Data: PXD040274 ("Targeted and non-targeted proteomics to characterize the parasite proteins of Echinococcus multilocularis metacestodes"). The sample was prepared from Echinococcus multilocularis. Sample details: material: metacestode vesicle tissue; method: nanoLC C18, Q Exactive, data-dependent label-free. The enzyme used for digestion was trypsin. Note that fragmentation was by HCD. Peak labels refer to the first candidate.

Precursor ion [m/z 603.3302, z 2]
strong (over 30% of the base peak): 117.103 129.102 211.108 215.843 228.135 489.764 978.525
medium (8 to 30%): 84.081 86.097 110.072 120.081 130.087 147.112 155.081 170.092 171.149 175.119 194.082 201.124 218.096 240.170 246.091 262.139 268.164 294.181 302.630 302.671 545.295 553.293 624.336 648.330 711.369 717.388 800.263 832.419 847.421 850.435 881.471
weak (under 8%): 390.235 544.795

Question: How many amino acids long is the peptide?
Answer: It has 11 residues.

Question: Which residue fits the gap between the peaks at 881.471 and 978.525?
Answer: Subtraction gives 97.054, which matches the residue mass of proline (P) (97.053).

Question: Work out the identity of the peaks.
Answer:
y1	147.11
y2	262.14
y3	390.24
y4	553.29
y5	624.34
y6	711.37
y8	881.47
y9	978.53
y9(2+)	489.76
b2	228.14
y1-H2O	129.10
y1-NH3	130.09
y10-H2O(2+)	544.80
b2-NH3	211.11
int PG	155.08
int IS	201.12
int PGI	268.16
imm(K-NH3)	84.08
imm(L/I)	86.10
y10-H2O(2+) 13C	545.30

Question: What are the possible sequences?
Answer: VQPGISAYKDK
ID confidence: 99%

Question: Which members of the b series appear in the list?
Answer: b2.

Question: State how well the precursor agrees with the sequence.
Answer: The calculated value is m/z 603.3299, and the resulting error is +0.5 ppm.